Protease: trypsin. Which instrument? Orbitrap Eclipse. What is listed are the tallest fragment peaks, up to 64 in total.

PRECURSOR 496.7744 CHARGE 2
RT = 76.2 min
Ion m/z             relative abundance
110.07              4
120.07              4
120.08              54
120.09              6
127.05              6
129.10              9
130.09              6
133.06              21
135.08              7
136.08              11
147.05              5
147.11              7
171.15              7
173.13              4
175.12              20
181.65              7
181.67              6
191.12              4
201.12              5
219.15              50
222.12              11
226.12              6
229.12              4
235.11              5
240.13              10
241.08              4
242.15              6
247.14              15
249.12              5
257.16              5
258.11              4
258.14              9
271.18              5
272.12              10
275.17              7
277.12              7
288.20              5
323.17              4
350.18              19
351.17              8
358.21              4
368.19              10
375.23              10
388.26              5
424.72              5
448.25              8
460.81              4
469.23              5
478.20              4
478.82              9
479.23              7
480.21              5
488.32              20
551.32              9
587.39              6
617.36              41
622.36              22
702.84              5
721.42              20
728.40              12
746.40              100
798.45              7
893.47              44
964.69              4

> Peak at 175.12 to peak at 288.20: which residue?
The match is leucine or isoleucine (L/I): gap 113.08, residue mass 113.08.

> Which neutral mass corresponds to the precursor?
991.534 Da, from (m/z − 1.00728) × 2.

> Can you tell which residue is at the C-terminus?
That is arginine (R).

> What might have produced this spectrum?
  VFEELSLR (prob. 0.99)

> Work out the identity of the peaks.
120.08 [Imm-F]; 173.13 [internal LS-CO]; 175.12 [y1]; 201.12 [internal LS]; 219.15 [a2]; 247.14 [b2]; 249.12 [internal FE-CO]; 271.18 [y2-NH3]; 277.12 [internal FE]; 288.20 [y2]; 358.21 [y3-NH3]; 375.23 [y3]; 488.32 [y4]; 617.36 [y5]; 728.40 [y6-H2O]; 746.40 [y6]; 893.47 [y7]

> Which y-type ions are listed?
y1, y2, y3, y4, y5, y6 and y7.

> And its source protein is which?
Porphobilinogen deaminase (hemC, P9WMP3), residues 254 to 261.

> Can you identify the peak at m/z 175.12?
That's y1 at m/z 175.12, in other words the last residue (R), charge 1+.